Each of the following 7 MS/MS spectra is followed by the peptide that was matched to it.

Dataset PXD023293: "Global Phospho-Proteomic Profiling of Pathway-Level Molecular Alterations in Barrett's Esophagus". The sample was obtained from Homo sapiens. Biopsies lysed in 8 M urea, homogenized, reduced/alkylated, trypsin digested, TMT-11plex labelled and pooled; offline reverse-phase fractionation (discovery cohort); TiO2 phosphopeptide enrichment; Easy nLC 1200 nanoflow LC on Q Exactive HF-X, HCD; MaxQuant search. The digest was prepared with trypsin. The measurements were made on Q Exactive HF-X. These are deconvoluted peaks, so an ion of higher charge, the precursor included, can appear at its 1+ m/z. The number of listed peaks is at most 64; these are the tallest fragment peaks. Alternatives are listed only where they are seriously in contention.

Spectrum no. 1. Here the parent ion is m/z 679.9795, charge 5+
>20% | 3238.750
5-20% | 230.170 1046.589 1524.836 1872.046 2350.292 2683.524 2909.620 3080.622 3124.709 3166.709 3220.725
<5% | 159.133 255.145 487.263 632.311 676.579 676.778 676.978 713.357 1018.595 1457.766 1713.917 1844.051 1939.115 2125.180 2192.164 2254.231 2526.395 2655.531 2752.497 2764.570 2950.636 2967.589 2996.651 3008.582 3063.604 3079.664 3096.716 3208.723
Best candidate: [TMT6plex]-SEGEGK[TMT6plex]PQGEGK[TMT6plex]PASQAK[TMT6plex]PESQPR [fairly high, 90%]
Formula: C134[13C]16H247N37[15N]4O47 | Cleavages seen: 11 of 23 | Protein: Transcription elongation factor A protein-like 3 (TCEAL3, Q969E4) | Position in protein: 72-95
What each peak is:
- 487.26: y4
- 713.36: y6
- 1524.84: y12
- 1939.12: y14
- 2125.18: y16
- 2350.29: y18
- 2764.57: y20
- 2950.64: y22
- 3079.66: y23
- 632.31: b4
- 1046.59: b6
- 1457.77: b10
- 1872.05: b12
- 2683.52: b18
- 2909.62: b20
- 2996.65: b21
- 3124.71: b22
- 255.15: y2-NH3
- 1018.60: a6
- 1844.05: a12
- 2655.53: a18
- 3096.72: a22
- 676.58: parent-NH3(5+)
- 230.17: cleaved tag
- 676.78: parent-NH3(5+) M+1
- 676.98: parent-NH3(5+) M+2

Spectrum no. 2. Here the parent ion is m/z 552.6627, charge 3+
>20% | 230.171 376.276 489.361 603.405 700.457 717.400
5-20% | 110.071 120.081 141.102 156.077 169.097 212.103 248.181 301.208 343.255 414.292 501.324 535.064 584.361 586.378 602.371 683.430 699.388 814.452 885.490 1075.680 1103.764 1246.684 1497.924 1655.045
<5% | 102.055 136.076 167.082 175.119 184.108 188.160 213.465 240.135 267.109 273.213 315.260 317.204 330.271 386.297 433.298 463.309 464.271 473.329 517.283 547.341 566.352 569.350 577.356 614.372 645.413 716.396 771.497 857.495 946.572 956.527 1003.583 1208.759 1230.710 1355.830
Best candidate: [TMT6plex]-ALSTDPAAPNLK[TMT6plex] [high, 99%]
Formula: C68[13C]8H128N16[15N]2O22 | Cleavages seen: 11 of 11 | Protein: Talin-1 (TLN1, Q9Y490) | Position in protein: 1321-1332
What each peak is:
- 376.28: y1
- 489.36: y2
- 603.41: y3
- 700.46: y4
- 771.50: y5
- 301.21: b1
- 414.29: b2
- 501.32: b3
- 602.37: b4
- 717.40: b5
- 814.45: b6
- 885.49: b7
- 956.53: b8
- 586.38: y3-NH3
- 683.43: y4-NH3
- 584.36: b4-H2O
- 699.39: b5-H2O
- 273.21: a1
- 386.30: a2
- 473.33: a3
- 857.50: a7
- 141.10: int PA-CO
- 169.10: int PA
- 184.11: int PN-CO
- 212.10: int PN
- 240.14: int PAA
- 230.17: cleaved tag

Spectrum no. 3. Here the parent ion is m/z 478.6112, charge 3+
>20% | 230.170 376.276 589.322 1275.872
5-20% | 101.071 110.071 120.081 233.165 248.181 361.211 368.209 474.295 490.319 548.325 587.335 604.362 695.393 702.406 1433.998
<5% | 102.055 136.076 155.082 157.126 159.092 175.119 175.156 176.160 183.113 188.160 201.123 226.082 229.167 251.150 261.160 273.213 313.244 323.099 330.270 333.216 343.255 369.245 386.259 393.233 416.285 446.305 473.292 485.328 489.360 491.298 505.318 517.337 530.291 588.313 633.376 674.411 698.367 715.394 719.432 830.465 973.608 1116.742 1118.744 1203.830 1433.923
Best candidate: [TMT6plex]-MLDLQNNK[TMT6plex] [high, 99%]
Formula: C56[13C]8H110N14[15N]2O18S | Cleavages seen: 7 of 7 | Protein: Asporin (ASPN, Q9BXN1) | Position in protein: 106-113
What each peak is:
- 376.28: y1
- 490.32: y2
- 604.36: y3
- 361.21: b1
- 474.30: b2
- 589.32: b3
- 702.41: b4
- 830.47: b5
- 473.29: y2-NH3
- 587.34: y3-NH3
- 715.39: y4-NH3
- 333.22: a1
- 674.41: a4
- 101.07: immonium Q
- 230.17: cleaved tag

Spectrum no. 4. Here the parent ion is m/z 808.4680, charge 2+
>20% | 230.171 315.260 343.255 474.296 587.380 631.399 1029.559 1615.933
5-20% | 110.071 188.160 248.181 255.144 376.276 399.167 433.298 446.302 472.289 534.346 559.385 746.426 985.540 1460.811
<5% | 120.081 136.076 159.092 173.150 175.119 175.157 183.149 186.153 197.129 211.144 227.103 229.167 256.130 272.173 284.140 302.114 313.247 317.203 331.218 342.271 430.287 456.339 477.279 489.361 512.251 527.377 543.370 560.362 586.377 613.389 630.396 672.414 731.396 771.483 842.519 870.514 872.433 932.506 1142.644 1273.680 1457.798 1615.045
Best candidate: [TMT6plex]-IMLPWDPTGK[TMT6plex] [high, 99%]
Formula: C70[13C]8H124N14[15N]2O18S | Cleavages seen: 9 of 9 | Protein: Small ribosomal subunit protein uS3 (RPS3, P23396) | Position in protein: 188-197
What each peak is:
- 376.28: y1
- 433.30: y2
- 534.35: y3
- 631.40: y4
- 746.43: y5
- 932.51: y6
- 1029.56: y7
- 1142.64: y8
- 1273.68: y9
- 343.26: b1
- 474.30: b2
- 587.38: b3
- 870.51: b5
- 985.54: b6
- 613.39: y4-H2O
- 315.26: a1
- 446.30: a2
- 559.39: a3
- 842.52: a5
- 1615.93: parent
- 183.15: int LP-CO
- 211.14: int LP
- 256.13: int PTG
- 284.14: int PW
- 302.11: int WD
- 399.17: int PWD
- 512.25: int LPWD
- 159.09: immonium W
- 230.17: cleaved tag

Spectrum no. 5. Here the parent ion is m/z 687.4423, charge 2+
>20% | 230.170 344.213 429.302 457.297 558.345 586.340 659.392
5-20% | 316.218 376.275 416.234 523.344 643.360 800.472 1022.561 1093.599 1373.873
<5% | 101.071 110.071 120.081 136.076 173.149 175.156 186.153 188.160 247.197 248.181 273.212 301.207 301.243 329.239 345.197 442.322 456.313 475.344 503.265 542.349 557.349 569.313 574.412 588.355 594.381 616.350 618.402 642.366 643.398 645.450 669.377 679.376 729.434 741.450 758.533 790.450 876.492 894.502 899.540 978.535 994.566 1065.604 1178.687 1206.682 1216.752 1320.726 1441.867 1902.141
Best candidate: [TMT6plex]-ADSLLAVVK[TMT6plex] [fairly high, 90%]
Formula: C57[13C]8H114N12[15N]2O17 | Cleavages seen: 8 of 8
What each peak is:
- 376.28: y1
- 475.34: y2
- 574.41: y3
- 645.45: y4
- 758.53: y5
- 301.21: b1
- 416.23: b2
- 503.27: b3
- 616.35: b4
- 729.43: b5
- 800.47: b6
- 899.54: b7
- 273.21: a1
- 588.36: a4
- 1373.87: parent
- 230.17: cleaved tag

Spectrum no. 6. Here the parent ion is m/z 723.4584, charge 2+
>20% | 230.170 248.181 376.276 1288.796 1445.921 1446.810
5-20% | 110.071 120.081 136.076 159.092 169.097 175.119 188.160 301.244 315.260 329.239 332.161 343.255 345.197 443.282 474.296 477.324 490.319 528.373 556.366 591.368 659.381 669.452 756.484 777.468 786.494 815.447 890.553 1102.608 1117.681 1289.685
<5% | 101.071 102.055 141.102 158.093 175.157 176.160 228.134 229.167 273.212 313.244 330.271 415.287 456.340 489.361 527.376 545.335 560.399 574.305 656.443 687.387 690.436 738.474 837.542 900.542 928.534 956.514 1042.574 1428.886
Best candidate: [TMT6plex]-VNIISVTNK[TMT6plex] [high, 99%]
Formula: C59[13C]8H118N14[15N]2O18 | Cleavages seen: 8 of 8 | Protein: Eukaryotic translation initiation factor 2A (EIF2A, Q9BY44) | Position in protein: 59-67
What each peak is:
- 376.28: y1
- 490.32: y2
- 591.37: y3
- 690.44: y4
- 777.47: y5
- 890.55: y6
- 1117.68: y8
- 329.24: b1
- 443.28: b2
- 556.37: b3
- 669.45: b4
- 756.48: b5
- 738.47: b5-H2O
- 837.54: b6-H2O
- 301.24: a1
- 415.29: a2
- 528.37: a3
- 1445.92: parent
- 230.17: cleaved tag

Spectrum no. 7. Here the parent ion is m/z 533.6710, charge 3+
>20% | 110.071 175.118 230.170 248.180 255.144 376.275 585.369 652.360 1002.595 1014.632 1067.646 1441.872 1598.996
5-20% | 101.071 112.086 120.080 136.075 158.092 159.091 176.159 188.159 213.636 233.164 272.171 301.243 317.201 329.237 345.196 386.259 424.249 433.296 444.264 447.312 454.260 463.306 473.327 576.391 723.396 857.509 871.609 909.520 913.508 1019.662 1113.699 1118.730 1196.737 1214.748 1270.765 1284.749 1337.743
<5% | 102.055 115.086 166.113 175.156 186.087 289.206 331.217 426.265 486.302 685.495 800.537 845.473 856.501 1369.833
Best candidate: [TMT6plex]-VK[TMT6plex]GGVDVTLPR [high, 99%]
Formula: C66[13C]8H129N17[15N]2O19 | Cleavages seen: 8 of 10 | Protein: Neuroblast differentiation-associated protein AHNAK (AHNAK, Q09666) | Position in protein: 583-593
What each peak is:
- 175.12: y1
- 272.17: y2
- 486.30: y4
- 585.37: y5
- 913.51: y9
- 1270.77: y10
- 329.24: b1
- 800.54: b4
- 1014.63: b6
- 1113.70: b7
- 1214.75: b8
- 158.09: y1-NH3
- 255.14: y2-NH3
- 1196.74: b8-H2O
- 301.24: a1
- 1599.00: parent
- 112.09: immonium R-NH3
- 230.17: cleaved tag